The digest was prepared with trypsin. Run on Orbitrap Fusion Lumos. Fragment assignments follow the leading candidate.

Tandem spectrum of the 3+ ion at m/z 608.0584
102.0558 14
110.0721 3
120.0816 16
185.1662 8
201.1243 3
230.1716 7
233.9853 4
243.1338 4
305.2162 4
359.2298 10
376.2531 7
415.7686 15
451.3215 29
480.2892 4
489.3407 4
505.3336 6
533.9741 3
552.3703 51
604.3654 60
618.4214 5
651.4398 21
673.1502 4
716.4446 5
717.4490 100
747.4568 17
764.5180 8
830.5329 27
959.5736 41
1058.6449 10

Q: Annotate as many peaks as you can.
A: 102.0558 is imm(E), 201.1243 is int. VT, 243.1338 is int. IE, 305.2162 is intact tag, 376.2531 is b1, 451.3215 is y1, 489.3407 is b2, 552.3703 is y2, 604.3654 is b3, 651.4398 is y3, 717.4490 is b4, 764.5180 is y4, 830.5329 is b5, 959.5736 is b6, 1058.6449 is b7

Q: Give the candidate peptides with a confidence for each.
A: (+304.21)-ALDLIEVLVTK(+304.21)
Chance of being right: 99%

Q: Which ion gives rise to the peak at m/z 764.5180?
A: Ion y4 is the peak at m/z 764.5180: the last 4 residues (LVTK), charge 1+.